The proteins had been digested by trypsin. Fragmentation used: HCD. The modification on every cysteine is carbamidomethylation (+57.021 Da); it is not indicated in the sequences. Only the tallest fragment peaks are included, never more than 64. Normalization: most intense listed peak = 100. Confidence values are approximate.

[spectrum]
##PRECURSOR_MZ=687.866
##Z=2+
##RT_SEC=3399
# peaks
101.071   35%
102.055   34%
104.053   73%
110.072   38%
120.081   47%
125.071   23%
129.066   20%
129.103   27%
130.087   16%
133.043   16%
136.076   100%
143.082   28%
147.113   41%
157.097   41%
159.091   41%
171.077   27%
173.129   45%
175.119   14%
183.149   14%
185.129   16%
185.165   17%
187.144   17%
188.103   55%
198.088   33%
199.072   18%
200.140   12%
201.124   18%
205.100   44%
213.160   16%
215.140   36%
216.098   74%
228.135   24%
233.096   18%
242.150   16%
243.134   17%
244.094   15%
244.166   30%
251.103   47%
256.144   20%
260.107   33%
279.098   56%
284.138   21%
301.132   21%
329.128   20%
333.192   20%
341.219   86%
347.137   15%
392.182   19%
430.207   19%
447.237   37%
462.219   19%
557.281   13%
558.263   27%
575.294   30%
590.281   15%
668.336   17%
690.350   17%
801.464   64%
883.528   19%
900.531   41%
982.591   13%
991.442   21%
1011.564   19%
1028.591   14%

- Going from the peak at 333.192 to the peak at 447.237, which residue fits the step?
  With a residue mass of 114.043, asparagine (N) matches the gap of 114.045.

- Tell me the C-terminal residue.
  Lysine (K).

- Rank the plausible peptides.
  NTMQVLIQNWK
Confidence: 0.99

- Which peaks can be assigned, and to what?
  341.22 → internal-QVL
216.10 → b2
104.05 → imm M
801.46 → y6
188.10 → a2
159.09 → imm W
147.11 → y1
900.53 → y7
447.24 → y3
101.07 → imm Q
198.09 → b2-H2O
575.29 → y4
129.10 → y1-H2O
558.26 → y4-NH3
329.13 → b3-H2O
333.19 → y2
1011.56 → y8-NH3
430.21 → y3-NH3
199.07 → b2-NH3
130.09 → y1-NH3
347.14 → b3
1028.59 → y8
557.28 → y4-H2O

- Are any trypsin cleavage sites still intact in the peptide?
  The peptide contains none.